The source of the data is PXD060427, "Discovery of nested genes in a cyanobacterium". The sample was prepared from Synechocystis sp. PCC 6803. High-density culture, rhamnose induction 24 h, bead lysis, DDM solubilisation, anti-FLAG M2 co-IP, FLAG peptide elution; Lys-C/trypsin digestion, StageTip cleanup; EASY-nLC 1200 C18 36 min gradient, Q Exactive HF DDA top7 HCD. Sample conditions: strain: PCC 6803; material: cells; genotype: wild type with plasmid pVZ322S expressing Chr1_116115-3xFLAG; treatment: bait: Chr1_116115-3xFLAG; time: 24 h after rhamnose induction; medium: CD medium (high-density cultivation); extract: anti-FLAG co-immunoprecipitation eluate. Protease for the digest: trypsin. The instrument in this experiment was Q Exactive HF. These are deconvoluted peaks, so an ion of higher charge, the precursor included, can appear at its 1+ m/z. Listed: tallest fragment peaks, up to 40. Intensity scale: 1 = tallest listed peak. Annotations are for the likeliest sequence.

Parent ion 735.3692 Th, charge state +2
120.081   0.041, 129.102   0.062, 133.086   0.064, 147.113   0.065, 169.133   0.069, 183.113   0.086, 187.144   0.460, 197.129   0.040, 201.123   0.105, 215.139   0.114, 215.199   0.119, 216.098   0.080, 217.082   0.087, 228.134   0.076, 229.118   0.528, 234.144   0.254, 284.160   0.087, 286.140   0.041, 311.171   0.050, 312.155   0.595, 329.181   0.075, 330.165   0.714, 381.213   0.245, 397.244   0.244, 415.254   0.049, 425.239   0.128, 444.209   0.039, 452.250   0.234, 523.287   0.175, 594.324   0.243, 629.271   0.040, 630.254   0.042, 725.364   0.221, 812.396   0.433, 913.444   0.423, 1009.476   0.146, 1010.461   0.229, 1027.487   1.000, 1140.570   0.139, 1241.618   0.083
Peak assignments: 120.081 [F immonium]; 129.102 [y1-H2O]; 147.113 [y1]; 187.144 [int. TI-CO]; 197.129 [int. TI-H2O]; 201.123 [a2]; 215.139 [int. TI]; 216.098 [int. NT]; 217.082 [int. DT]; 228.134 [int. IN]; 229.118 [b2]; 234.144 [y2]; 311.171 [int. TIN-H2O]; 312.155 [b3-H2O]; 329.181 [int. TIN]; 330.165 [b3]; 381.213 [y3]; 425.239 [b4-H2O]; 444.209 [int. DTIN]; 452.250 [y4]; 523.287 [y5]; 594.324 [y6]; 725.364 [y7]; 812.396 [y8]; 913.444 [y9]; 1009.476 [y10-H2O]; 1010.461 [y10-NH3]; 1027.487 [y10]; 1140.570 [y11]; 1241.618 [y12]
Best candidate: LDTINTSMAAAFSK
Certainty: 0.99
Runners-up: none
Mods: none | Calculated mass: 1468.7232 Da | Precursor error: +0.5 ppm | Share of listed intensity explained: 89% | Bonds covered: 12 of 13 | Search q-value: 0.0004 | From protein: Small ribosomal subunit protein bS20 (rpsT, P73336) | Location: 51-64 | Observed mass: 1468.724 Da